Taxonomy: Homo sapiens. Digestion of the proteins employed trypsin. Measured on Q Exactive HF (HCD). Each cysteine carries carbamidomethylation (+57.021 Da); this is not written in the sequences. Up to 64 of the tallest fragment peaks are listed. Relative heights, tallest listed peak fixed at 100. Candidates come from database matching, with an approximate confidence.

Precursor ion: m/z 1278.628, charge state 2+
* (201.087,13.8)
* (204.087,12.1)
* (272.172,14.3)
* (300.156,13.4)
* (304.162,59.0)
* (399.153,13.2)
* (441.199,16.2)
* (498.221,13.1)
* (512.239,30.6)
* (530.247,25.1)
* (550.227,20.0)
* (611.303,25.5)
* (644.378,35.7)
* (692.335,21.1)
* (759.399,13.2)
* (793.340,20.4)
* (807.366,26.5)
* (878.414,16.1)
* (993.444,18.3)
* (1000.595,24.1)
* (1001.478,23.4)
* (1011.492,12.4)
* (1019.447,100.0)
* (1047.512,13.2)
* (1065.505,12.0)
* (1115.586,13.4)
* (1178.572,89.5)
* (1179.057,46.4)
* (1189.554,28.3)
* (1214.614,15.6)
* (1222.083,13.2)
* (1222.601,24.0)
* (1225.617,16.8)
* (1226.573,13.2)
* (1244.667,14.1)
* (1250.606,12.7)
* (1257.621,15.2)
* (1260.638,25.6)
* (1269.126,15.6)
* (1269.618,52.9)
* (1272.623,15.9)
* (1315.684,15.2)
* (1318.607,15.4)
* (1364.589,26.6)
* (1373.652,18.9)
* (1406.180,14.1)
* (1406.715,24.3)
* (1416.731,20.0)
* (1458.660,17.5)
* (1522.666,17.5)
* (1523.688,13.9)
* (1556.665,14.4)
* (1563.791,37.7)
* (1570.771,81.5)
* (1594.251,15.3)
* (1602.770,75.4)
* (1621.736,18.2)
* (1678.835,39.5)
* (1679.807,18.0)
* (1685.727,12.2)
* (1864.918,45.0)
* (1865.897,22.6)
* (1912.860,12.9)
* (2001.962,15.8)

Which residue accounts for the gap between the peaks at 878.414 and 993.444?
With a residue mass of 115.027, aspartate (D) matches the gap of 115.030.

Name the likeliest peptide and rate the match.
{"ISPEQHWDFTAEDLKDLGEIGR": "very strong"}

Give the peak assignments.
y6 = 644.38; y7 = 759.40; y9 = 1000.60; y10 = 1115.59; y11 = 1244.67; y12 = 1315.68; y13 = 1416.73; y14 = 1563.79; y15 = 1678.84; y16 = 1864.92; y17 = 2001.96; y17++ = 1001.48; y18++ = 1065.51; y20++ = 1178.57; y21++ = 1222.08; b6 = 692.34; b7 = 878.41; b8 = 993.44; b13 = 1556.67; b16 = 1912.86; prec-H2O++ = 1269.62; int. LGE = 300.16; int. WDFT = 550.23

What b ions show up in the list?
b6, b7, b8, b13 and b16.

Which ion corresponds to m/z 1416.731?
The signal at m/z 1416.731 is annotated y13: the last 13 residues (TAEDLKDLGEIGR), charge 1+.

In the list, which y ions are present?
y6, y7, y9, y10, y11, y12, y13, y14, y15, y16, y17, y18, y20 and y21.

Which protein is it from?
Dual specificity mitogen-activated protein kinase kinase 4 (MAP2K4, P45985), residues 89 to 110.